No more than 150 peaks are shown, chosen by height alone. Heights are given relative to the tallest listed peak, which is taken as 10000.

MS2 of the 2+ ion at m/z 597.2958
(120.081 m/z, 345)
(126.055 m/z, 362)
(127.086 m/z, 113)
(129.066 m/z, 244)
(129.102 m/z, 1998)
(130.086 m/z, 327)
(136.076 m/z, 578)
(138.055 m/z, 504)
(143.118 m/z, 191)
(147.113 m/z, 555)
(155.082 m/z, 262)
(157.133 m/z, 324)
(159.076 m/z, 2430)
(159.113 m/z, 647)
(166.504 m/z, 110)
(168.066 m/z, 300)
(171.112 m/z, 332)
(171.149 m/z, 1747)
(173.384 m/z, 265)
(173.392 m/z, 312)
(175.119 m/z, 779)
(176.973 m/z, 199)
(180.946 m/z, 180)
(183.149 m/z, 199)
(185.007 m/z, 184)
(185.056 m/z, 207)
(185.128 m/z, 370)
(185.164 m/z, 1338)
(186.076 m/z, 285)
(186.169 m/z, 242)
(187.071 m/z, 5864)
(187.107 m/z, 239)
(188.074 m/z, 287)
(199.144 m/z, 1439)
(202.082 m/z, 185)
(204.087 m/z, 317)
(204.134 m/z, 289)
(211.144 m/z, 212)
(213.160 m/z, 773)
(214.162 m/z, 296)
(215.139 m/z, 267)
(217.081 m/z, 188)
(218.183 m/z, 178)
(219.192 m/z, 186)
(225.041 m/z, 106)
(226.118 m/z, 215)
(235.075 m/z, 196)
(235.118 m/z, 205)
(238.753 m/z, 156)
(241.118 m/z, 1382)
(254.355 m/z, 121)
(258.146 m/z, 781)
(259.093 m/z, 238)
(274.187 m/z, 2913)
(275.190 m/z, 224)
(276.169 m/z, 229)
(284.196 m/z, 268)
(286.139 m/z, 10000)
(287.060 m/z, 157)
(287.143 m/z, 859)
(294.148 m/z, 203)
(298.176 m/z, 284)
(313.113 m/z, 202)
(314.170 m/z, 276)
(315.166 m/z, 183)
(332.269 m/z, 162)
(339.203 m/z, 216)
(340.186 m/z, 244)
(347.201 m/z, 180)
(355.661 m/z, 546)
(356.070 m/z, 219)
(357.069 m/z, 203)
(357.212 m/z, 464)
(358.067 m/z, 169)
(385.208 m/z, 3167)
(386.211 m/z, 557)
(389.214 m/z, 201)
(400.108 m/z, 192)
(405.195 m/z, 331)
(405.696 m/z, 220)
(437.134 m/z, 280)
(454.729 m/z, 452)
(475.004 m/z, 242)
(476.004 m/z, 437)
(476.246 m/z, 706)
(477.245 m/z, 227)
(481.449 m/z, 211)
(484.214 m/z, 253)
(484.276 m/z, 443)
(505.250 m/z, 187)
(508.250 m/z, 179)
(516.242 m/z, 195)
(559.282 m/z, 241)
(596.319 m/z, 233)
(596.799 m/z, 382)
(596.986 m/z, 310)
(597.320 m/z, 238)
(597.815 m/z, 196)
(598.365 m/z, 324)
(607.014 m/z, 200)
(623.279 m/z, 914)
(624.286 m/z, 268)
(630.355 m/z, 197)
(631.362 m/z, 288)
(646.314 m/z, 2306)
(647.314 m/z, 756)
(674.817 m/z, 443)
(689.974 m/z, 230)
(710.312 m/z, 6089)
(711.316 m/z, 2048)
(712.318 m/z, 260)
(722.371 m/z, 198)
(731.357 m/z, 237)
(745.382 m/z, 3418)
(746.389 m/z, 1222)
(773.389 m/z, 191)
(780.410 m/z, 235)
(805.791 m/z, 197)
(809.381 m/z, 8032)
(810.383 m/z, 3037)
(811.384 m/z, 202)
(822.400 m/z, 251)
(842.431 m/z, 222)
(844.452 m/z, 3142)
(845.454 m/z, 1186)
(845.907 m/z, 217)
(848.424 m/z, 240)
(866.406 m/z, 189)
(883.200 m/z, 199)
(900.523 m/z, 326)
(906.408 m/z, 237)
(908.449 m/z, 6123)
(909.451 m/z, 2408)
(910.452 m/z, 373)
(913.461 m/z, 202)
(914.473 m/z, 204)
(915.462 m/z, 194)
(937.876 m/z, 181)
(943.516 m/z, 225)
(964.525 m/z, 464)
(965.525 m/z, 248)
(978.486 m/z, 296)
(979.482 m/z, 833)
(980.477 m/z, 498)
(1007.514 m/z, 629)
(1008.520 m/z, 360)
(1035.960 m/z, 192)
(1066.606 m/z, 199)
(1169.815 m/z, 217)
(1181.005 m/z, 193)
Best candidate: DAVVVSM(ox)SDVR (0.99)
Mods: oxidation on M7; Calculated mass: 1192.5758 Da; Precursor error: +1.1 ppm; Share of listed intensity explained: 73%; Cleavages seen: 9 of 10; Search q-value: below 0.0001; Neutral mass: 1192.577 Da
Ions assigned: y1 at 175.119, y2 at 274.187, y3 at 389.214, y4 at 476.246, y5 at 623.279, y6 at 710.312, y6^2 at 355.661, y7 at 809.381, y7^2 at 405.195, y8 at 908.449, y8^2 at 454.729, y9 at 1007.514, b2 at 187.071, b3 at 286.139, b4 at 385.208, b5 at 484.276, y5-CH4SO at 559.282, y6-CH4SO at 646.314, y7-CH4SO at 745.382, y8-CH4SO at 844.452, y9-CH4SO at 943.516, a2 at 159.076, a3 at 258.146, a4 at 357.212, int AV-CO at 143.118, int VS-CO at 159.113, int AV at 171.112, int VV-CO at 171.149, int VS at 187.107, int VV at 199.144, int SM(ox) at 235.075, int SM(ox)SD at 437.134, b2 isotope at 188.074, y2 isotope at 275.190, b3 isotope at 287.143, b4 isotope at 386.211, y7^2 isotope at 405.696, y4 isotope at 477.245, y5 isotope at 624.286, y6-CH4SO isotope at 647.314, y6 isotope at 711.316, y6 2nd isotope at 712.318, y7-CH4SO isotope at 746.389, y7 isotope at 810.383, y7 2nd isotope at 811.384, y8-CH4SO isotope at 845.454, y8 isotope at 909.451, y8 2nd isotope at 910.452, y9 isotope at 1008.520

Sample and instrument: Sample details: organism: human gut microbiota; material: fecal microbes (stool). The proteins were cleaved with trypsin. These are HCD spectra acquired on Orbitrap Fusion.